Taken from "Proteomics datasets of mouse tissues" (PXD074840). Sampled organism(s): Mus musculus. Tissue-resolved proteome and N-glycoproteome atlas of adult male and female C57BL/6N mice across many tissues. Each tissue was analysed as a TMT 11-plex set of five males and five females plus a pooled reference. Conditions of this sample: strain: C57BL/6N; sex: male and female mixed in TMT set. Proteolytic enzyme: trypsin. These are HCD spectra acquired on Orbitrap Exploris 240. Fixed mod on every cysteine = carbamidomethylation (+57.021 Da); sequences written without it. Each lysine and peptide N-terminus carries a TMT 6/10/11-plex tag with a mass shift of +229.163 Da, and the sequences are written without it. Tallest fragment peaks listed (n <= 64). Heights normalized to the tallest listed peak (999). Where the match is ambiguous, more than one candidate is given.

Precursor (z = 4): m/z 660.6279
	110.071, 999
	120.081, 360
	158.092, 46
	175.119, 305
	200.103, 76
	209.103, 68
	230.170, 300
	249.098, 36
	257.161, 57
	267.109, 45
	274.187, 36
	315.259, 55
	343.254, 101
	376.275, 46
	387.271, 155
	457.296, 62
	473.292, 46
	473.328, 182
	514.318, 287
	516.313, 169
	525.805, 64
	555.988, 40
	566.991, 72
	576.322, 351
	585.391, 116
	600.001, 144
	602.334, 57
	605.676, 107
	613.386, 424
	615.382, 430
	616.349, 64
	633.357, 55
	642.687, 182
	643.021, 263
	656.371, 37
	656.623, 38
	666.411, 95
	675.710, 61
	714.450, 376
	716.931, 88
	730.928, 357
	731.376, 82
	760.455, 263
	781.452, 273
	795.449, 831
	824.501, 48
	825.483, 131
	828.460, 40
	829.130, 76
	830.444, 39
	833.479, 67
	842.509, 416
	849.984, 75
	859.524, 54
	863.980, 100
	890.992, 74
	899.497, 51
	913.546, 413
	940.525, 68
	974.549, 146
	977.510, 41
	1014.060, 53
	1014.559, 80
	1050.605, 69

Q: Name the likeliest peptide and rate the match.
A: INGVFVDKEEHAQVVELVR (secure, 99%)

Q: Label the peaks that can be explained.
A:
y1+	175.119
y2+	274.187
y3+	387.271
y4+	516.313
y5+	615.382
y6+	714.450
y7+	842.509
y8+	913.546
y9+	1050.605
y9++	525.805
y12++	833.479
y12+++	555.988
y13++	890.992
y14++	940.525
y15++	1014.060
b1+	343.254
b2+	457.296
b3+	514.318
b4+	613.386
b5+	760.455
b6+	859.524
b7+	974.549
b8++	666.411
b9++	730.928
b10++	795.449
b11++	863.980
b11+++	576.322
b12++	899.497
b12+++	600.001
b13+++	642.687
b14+++	675.710
y1-NH3+	158.092
y2-NH3+	257.161
y7-H2O+	824.501
y7-NH3+	825.483
a1+	315.259
a4+	585.391
precursor-NH3++++	656.371
internal-AQ	200.103
internal-HA	209.103
internal-EH-H2O	249.098
internal-EH	267.109
internal-DK	473.292
internal-DKE	602.334
internal-KEE	616.349
internal-DKEE	731.376
imm. H	110.071
imm. F	120.081
tag ion	230.170
b13+++ isotope	643.021
precursor-NH3++++ isotope	656.623
y15++ isotope	1014.559

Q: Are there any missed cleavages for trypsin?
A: missed=1; after K8.

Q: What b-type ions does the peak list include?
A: b1, b2, b3, b4, b5, b6, b7, b8, b9, b10, b11, b12, b13 and b14.

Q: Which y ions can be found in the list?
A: y1, y2, y3, y4, y5, y6, y7, y8, y9, y12, y13, y14 and y15.

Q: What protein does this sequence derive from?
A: Na(+)/H(+) exchange regulatory cofactor NHE-RF3 (Pdzk1, Q9JIL4), residues 58 to 76.